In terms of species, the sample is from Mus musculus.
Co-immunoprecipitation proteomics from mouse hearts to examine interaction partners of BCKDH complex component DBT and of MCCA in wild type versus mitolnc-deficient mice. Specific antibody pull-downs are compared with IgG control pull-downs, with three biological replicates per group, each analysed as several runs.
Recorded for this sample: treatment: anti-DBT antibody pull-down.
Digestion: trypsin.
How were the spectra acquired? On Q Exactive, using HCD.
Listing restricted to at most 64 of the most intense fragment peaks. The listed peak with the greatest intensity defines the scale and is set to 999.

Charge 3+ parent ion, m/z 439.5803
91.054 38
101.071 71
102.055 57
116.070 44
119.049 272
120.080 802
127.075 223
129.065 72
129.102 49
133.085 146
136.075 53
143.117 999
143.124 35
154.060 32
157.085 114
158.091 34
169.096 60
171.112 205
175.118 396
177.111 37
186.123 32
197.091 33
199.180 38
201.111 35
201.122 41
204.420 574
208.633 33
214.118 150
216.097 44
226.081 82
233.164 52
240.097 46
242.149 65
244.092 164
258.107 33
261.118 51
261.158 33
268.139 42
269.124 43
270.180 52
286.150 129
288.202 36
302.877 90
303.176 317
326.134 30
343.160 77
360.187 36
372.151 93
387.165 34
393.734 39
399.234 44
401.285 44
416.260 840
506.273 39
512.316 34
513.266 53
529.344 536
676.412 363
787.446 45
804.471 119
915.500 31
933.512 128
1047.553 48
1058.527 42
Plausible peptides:
  GIVNEQFLLQR | firm
Theoretical neutral mass: 1315.7248 Da
Error: -4.4 ppm
Share of listed intensity explained: 72%
From protein: Very long-chain specific acyl-CoA dehydrogenase, mitochondrial (Acadvl, P50544)
Organism: Mus musculus
Fragment matches: 143.117: a2, 416.260: y3, 120.080: F immonium, 529.344: y4, 175.118: y1, 676.412: y5, 303.176: y2, 171.112: b2, 244.092: int NE, 214.118: int VN, 286.150: y2-NH3, 933.512: y7, 804.471: y6, 372.151: int NEQ, 226.081: int NE-H2O, 343.160: int VNE, 101.071: Q immonium, 242.149: int LQ, 102.055: E immonium, 513.266: b5, 233.164: int FL-CO, 270.180: b3, 1047.553: y8, 240.097: int EQ-H2O, 787.446: y6-NH3, 399.234: y3-NH3, 216.097: int NE-CO, 158.091: y1-NH3, 512.316: y4-NH3, 261.158: int FL, 208.633: y3^2+, 258.107: int EQ, 186.123: int VN-CO, 915.500: y7-H2O